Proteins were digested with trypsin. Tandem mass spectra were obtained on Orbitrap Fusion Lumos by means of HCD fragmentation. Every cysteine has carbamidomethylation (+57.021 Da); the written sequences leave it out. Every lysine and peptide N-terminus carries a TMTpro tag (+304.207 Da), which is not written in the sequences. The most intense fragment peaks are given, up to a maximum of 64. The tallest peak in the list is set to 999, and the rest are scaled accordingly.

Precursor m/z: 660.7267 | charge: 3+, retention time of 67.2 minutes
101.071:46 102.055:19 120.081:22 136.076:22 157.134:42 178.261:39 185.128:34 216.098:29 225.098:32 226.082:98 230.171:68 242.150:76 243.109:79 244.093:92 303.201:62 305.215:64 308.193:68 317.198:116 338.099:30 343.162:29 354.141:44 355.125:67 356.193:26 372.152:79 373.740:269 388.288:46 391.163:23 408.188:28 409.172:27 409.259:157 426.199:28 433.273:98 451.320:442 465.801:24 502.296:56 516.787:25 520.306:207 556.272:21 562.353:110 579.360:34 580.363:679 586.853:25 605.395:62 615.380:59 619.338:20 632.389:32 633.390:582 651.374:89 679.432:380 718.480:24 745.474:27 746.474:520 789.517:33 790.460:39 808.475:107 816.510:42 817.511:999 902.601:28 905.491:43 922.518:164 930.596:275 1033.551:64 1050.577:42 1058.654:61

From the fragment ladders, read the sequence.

The precursor appears at m/z 660.7267 with charge 3+; its neutral mass is 1979.158 Da.

Here is the y series, read from the C-terminus and starting from water plus a proton (19.018):
y1 451.320: +432.302 = K(+304.21)
y2 580.363: +129.043 = E
y3 679.432: +99.069 = V
y4 808.475: +129.043 = E
y5 922.518: +114.043 = N
y6 1050.577: +128.059 = Q
The last y ion falls 929.59 short of MH+, which corresponds to a gap, left open

b-ion ladder, read starting at the N-terminus, from a single proton (1.007):
b1 433.273: +432.266 = Q with the terminal +304.21
b2 520.306: +87.033 = S
b3 633.390: +113.084 = L/I
b4 746.474: +113.084 = L/I
b5 817.511: +71.037 = A
b6 930.596: +113.085 = L/I
b7 1058.654: +128.058 = Q

Match: QSILAIQNEVEK, calculated mass 1979.155 Da. These steps cannot tell L from I.

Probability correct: 0.99
Ions assigned: 101.071 is Q immonium, 102.055 is E immonium, 157.134 is int. LA-CO, 185.128 is int. LA, 216.098 is int. NE-CO, 226.082 is int. NE-H2O, 242.150 is int. IQ, 243.109 is int. QN, 244.093 is int. NE, 305.215 is cleaved tag, 343.162 is int. NEV, 354.141 is int. QNE-H2O, 356.193 is int. IQN, 372.152 is int. QNE, 433.273 is b1, 451.320 is y1, 502.296 is b2-H2O, 516.787 is y6-H2O²⁺, 520.306 is b2, 562.353 is y2-H2O, 580.363 is y2, 605.395 is a3, 615.380 is b3-H2O, 633.390 is b3, 679.432 is y3, 718.480 is a4, 746.474 is b4, 789.517 is a5, 790.460 is y4-H2O, 808.475 is y4, 817.511 is b5, 902.601 is a6, 905.491 is y5-NH3, 922.518 is y5, 930.596 is b6, 1033.551 is y6-NH3, 1050.577 is y6, 1058.654 is b7